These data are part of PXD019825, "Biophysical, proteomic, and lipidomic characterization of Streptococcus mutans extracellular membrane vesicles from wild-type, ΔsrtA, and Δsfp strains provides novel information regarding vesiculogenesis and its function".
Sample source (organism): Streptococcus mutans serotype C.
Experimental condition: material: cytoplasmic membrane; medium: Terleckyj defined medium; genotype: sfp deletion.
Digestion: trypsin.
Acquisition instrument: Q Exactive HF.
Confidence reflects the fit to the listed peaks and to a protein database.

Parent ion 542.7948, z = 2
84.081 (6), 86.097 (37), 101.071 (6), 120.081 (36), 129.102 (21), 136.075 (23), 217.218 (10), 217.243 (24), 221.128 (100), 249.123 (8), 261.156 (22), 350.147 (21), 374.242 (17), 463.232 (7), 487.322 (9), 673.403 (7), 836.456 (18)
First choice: TFYWLINK
How sure: 0.99
Other possibilities: none
PTMs: none
Matched intensity: 89%
Backbone bonds with an ion: 5 of 7
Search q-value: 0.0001
Measured neutral mass: 1083.575 Da
Order not shown by the fragments: T1-F2, N7-K8
Fragment ions:
  261.16 y2+ +NK
  374.24 y3+ +I
  487.32 y4+ +L
  673.40 y5+ +W
  836.46 y6+ +Y
  249.12 b2+ +TF
  129.10 y1-H2O+
  221.13 a2+
  350.15 YW internal
  463.23 YWL internal
  84.08 immonium K-NH3
  86.10 immonium L/I
  120.08 immonium F
  136.08 immonium Y